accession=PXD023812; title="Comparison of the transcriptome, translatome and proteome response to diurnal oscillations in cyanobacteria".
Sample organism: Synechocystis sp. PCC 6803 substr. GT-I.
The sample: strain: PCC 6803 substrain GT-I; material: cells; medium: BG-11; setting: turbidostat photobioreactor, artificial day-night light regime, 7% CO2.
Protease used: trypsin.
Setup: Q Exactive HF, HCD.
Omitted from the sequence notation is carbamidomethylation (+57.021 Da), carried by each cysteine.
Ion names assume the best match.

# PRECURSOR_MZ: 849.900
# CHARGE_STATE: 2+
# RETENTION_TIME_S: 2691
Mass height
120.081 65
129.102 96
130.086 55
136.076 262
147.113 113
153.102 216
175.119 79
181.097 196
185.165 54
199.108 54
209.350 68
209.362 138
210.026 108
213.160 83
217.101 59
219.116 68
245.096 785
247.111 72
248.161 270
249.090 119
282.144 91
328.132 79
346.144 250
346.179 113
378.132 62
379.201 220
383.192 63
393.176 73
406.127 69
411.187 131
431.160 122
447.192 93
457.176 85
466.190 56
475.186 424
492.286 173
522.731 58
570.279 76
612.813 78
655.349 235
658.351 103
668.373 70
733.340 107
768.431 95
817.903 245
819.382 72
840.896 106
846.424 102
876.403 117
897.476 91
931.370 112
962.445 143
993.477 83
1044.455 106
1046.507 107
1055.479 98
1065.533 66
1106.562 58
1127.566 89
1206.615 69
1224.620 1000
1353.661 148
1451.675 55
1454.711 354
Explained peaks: 147.113 -> y1, 248.161 -> y2, 379.201 -> y3, 492.286 -> y4, 655.349 -> y5, 768.431 -> y6, 897.476 -> y7, 1127.566 -> y9, 1224.620 -> y10, 612.813 -> y10^2, 1353.661 -> y11, 1454.711 -> y12, 245.096 -> b2, 346.144 -> b3, 475.186 -> b4, 931.370 -> b8, 1044.455 -> b9, 129.102 -> y1-18, 130.086 -> y1-17, 1206.615 -> y10-18, 181.097 -> b2-64, 282.144 -> b3-64, 328.132 -> b3-18, 411.187 -> b4-64, 457.176 -> b4-18, 217.101 -> a2, 447.192 -> a4, 817.903 -> parent-64^2, 840.896 -> parent-18^2, 199.108 -> int PT, 249.090 -> int M(+15.99)T, 346.179 -> int LMT, 378.132 -> int M(+15.99)TE, 570.279 -> int PTEEI, 733.340 -> int PTEEIY, 136.076 -> imm. Y
Top hit: PM(+15.99)TEPTEEIYLMTK (confidence 99%)
Modifications: oxidation on M2 | Monoisotopic mass: 1697.7892 Da | Matched intensity: 73% | Bond coverage: 11 of 13 | Protein match: Argininosuccinate synthase (argG, P77973) | Peptide ends: one end was not made by the enzyme | Order not shown by the fragments: P1-M2, T6-E7